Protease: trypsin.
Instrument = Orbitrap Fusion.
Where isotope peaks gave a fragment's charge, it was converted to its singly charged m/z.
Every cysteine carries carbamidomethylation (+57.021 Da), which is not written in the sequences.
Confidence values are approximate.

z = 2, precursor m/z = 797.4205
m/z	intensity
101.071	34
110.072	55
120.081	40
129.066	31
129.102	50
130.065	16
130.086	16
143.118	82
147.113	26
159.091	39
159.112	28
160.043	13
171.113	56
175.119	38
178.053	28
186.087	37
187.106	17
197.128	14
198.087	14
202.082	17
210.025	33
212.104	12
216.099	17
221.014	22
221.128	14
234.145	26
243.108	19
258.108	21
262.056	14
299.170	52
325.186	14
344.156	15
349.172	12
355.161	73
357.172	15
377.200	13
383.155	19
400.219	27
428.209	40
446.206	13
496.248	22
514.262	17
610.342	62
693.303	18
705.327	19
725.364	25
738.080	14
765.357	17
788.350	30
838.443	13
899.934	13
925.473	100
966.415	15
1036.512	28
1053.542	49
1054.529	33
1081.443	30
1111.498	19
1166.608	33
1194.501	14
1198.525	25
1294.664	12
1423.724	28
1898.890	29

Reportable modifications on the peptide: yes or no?
No modification to report.

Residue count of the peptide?
A total of 15 residues.

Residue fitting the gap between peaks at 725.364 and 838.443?
That is a gap of 113.079, so it matches leucine or isoleucine (L/I) (residue mass 113.084).

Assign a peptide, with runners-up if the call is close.
1. AVEGAIQSLDHNLAR 0.99

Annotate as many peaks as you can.
101.071 immonium Q, 110.072 immonium H, 143.118 a2, 171.113 b2, 175.119 y1, 258.108 internal EGA, 299.170 internal NLA, 357.172 b4, 428.209 b5, 610.342 y5, 725.364 y6, 838.443 y7, 925.473 y8, 1036.512 y9-NH3, 1053.542 y9, 1166.608 y10, 1294.664 y12, 1423.724 y13